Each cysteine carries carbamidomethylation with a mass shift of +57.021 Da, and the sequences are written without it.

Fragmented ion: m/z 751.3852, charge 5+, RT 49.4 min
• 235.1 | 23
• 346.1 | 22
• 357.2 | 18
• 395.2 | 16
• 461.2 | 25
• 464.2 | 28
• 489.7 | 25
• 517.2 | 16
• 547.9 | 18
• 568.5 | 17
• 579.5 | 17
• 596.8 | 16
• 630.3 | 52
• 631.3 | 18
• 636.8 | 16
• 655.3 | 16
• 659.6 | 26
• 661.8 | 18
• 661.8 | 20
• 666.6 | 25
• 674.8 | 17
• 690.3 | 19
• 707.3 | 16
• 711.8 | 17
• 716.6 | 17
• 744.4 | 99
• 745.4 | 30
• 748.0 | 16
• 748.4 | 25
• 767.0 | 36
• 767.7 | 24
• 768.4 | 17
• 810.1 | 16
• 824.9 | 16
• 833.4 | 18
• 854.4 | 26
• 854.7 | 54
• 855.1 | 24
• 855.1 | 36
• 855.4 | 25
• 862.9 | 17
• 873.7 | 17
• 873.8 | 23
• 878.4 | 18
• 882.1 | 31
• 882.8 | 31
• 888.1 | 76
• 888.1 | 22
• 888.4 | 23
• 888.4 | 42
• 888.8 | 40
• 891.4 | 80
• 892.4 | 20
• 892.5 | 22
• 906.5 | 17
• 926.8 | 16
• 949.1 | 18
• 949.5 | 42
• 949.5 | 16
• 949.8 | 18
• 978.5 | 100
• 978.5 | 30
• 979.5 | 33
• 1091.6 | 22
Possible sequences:
#1 RAESKYSIEQVGVTVRFFGGSFDTLSFNDPATVK	90%
Modifications: none
Error: +1.3 ppm
Matched intensity: 40%
Cleavages seen: 8 of 33
Protein: Photosystem II CP47 reaction center protein (psbB, P14813)
Protein positions: 385-418
Residues whose order the peaks leave open: R1-E3, S4-G12, V13-S21, F22-T24, D29-K34
Annotation: 630.3 [y6], 744.4 [y7], 891.4 [y8], 978.5 [y9], 489.7 [y9 2+], 1091.6 [y10], 357.2 [b3], 674.8 [b12 2+], 767.0 [b21 3+], 888.1 [b24 3+], 707.3 [a6], 596.8 [b10 2+ or y11 2+], 854.7 [y24 3+ or b23 3+], 748.0 [precursor-H2O 5+], 631.3 [y6 M+1], 745.4 [y7 M+1], 892.4 [y8 M+1]

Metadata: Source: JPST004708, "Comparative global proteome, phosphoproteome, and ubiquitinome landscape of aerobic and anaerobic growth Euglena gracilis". The sample was prepared from Euglena gracilis. Sample details: strain: NIES-48; material: cells; treatment: anaerobic (sealed, dark, no shaking, 2 days); medium: nitrogen-free modified Cramer-Myers medium pH 3.5; extract: K-epsilon-GG ubiquitin remnant peptide enrichment; method: timsTOF HT, 60 min gradient, DDA. Proteins were subjected to digestion with trypsin. Fragment tolerance: 0.5 m/z.